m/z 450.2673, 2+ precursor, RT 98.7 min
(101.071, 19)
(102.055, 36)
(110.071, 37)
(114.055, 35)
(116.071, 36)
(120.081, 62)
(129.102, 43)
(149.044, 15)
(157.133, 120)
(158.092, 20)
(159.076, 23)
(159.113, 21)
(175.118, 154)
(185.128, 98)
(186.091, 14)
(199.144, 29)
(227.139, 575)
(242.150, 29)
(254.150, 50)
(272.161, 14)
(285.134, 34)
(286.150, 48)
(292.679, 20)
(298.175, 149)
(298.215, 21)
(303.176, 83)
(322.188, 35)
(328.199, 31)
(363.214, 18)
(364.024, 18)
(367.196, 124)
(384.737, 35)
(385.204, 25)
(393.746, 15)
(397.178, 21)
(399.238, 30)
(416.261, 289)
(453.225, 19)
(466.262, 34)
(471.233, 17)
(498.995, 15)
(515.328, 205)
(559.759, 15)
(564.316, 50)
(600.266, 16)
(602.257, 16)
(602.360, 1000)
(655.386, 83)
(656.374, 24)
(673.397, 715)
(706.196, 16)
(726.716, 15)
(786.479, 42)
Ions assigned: 175.118 (y1 +R), 602.360 (y5), 673.397 (y6 +A), 786.479 (y7 +L), 393.746 (y7^2), 114.055 (b1 +[+42.0106]-A), 227.139 (b2 +L), 298.175 (b3 +A), 363.214 (b7^2), 158.092 (y1-NH3), 292.679 (y5-H2O^2), 655.386 (y6-H2O), 656.374 (y6-NH3), 328.199 (y6-H2O^2), 384.737 (y7-H2O^2), 199.144 (a2), 157.133 (int. LA-CO), 185.128 (int. LA)
Candidates, best first: {"[+42.0106]-ALAADKLR": "good"}
Modifications: acetylation on the N-terminus
Monoisotopic mass: 898.5236 Da
Share of listed intensity explained: 67%
Backbone bonds with an ion: 4 of 7
Measured neutral mass: 898.520 Da

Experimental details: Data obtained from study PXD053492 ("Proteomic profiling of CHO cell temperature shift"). This sample is of Cricetulus griseus origin. Sample details: strain: CHO-K1 (monoclonal antibody producing); material: cells; medium: SFM-II; treatment: temperature shift to 31 °C. Proteins were proteolysed with trypsin. Data were collected with HCD fragmentation on Orbitrap Eclipse.